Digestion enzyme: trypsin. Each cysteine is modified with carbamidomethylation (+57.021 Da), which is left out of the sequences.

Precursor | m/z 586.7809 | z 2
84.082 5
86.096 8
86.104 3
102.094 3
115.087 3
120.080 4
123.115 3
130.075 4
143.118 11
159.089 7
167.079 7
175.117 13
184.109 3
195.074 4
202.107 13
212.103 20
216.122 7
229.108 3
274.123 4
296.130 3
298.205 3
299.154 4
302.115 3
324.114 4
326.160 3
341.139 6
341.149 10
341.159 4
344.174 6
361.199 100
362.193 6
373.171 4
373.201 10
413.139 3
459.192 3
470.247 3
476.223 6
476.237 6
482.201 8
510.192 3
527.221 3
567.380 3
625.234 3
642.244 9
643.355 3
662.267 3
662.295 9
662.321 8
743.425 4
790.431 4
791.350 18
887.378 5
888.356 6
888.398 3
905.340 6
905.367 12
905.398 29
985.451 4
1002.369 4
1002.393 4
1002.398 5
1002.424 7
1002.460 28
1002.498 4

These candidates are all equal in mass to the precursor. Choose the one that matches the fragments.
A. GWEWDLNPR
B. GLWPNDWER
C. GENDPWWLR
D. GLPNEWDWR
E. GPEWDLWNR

(D)
A count of matched b and y ions gives 1 for A, 2 for B, 1 for C, 7 for D and 1 for E.

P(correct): 0.99
Explained peaks:
y2	361.199
y6	905.398
y7	1002.460
PN internal	212.103
y5	791.350
y1	175.117
a2	143.118
PNE internal	341.149
PNEWD internal	642.244
y4	662.295
imm(L/I)	86.096
imm(W)	159.089
y3	476.223
y2-17	344.174
y6-17	888.356
y6-18	887.378
WD-28 internal	274.123
y7-17	985.451
WD internal	302.115
y3-17	459.192
PN-28 internal	184.109
PNEW internal	527.221